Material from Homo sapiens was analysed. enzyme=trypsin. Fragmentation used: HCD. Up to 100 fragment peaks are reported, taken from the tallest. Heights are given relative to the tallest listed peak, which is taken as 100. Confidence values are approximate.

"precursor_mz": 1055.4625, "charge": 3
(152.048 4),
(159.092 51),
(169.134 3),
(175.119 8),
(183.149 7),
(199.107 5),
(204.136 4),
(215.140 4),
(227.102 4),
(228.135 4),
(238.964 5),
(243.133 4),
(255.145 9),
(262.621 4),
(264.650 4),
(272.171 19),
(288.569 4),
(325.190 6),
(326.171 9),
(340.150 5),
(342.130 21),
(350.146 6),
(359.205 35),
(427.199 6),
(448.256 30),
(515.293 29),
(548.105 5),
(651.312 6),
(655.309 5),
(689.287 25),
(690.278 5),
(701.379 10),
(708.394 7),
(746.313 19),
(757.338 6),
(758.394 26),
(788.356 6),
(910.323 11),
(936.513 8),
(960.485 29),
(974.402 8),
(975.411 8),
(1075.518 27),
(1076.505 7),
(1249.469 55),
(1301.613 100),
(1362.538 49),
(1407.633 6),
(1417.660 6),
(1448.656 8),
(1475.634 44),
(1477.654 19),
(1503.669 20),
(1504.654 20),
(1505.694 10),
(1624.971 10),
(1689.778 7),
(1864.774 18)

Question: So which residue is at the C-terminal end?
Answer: The residue is arginine (R).

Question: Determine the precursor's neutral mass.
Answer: The m/z less the proton mass (1.00728), all multiplied by 3, is 3163.366 Da.

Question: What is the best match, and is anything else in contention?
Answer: [Gln->pyro-Glu]-QEVPHDGPMC[Carbamidomethyl]DLLWSDPEDTTGWGVSPR
How sure: 99%

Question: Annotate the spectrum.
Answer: imm(W) = 159.092; y1 = 175.119; int(PE-28) = 199.107; int(PE) = 227.102; y2-17 = 255.145; y2 = 272.171; int(EVP) = 326.171; b3 = 340.150; int(DPE) = 342.130; int(PHD) = 350.146; y3 = 359.205; y5 = 515.293; y12(2+) = 651.312; b6 = 689.287; y6 = 701.379; b7 = 746.313; y7 = 758.394; y9 = 960.485; b9 = 974.402; b9 isotope = 975.411; y10 = 1075.518; b11 = 1249.469; y12 = 1301.613; b12 = 1362.538; b13 = 1475.634; y14 = 1503.669; y15 = 1689.778

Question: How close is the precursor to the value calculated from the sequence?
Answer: With a calculated m/z of 1055.4623, the error comes to +0.2 ppm.

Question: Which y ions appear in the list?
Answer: y1, y2, y3, y5, y6, y7, y9, y10, y12, y14 and y15.

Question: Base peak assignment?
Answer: At m/z 1301.613 the ion is y12, which denotes the last 12 residues (PEDTTGWGVSPR), charge 1+.

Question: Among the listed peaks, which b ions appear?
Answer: b3, b6, b7, b9, b11, b12 and b13.